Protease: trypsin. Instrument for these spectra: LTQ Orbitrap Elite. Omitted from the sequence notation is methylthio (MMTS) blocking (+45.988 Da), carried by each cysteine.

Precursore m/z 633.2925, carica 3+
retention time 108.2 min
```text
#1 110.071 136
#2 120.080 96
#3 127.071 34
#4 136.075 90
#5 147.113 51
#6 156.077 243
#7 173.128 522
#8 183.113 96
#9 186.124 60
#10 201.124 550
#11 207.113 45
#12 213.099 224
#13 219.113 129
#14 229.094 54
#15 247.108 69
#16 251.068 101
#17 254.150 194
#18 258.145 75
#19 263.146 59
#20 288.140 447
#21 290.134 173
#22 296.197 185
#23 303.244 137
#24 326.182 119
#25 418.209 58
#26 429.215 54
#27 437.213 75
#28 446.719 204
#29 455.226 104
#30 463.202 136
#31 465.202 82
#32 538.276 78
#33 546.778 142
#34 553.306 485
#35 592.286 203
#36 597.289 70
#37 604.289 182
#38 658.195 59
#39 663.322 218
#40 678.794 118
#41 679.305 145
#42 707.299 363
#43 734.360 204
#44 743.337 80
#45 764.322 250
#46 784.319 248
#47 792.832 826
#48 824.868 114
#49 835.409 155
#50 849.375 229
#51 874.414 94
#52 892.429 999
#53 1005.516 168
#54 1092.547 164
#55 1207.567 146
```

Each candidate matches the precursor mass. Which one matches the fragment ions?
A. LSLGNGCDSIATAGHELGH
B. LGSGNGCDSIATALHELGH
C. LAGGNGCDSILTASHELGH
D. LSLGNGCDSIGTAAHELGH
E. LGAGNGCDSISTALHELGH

LSLGNGCDSIGTAAHELGH, choice D.

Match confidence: probable
What each peak is: 156.077 is y(1), 213.099 is y(2), 326.182 is y(3), 455.226 is y(4), 592.286 is y(5), 663.322 is y(6), 734.360 is y(7), 835.409 is y(8), 418.209 is y(8)^2, 892.429 is y(9), 446.719 is y(9)^2, 1005.516 is y(10), 1092.547 is y(11), 546.778 is y(11)^2, 1207.567 is y(12), 604.289 is y(12)^2, 678.794 is y(13)^2, 707.299 is y(14)^2, 764.322 is y(15)^2, 792.832 is y(16)^2, 849.375 is y(17)^2, 201.124 is b(2), 437.213 is y(4)-H2O, 219.113 is y(4)-H2O^2, 874.414 is y(9)-H2O, 784.319 is y(16)-NH3^2, 183.113 is b(2)-H2O, 296.197 is b(3)-H2O, 173.128 is a(2), 229.094 is int GNG, 258.145 is int SLG, 110.071 is imm H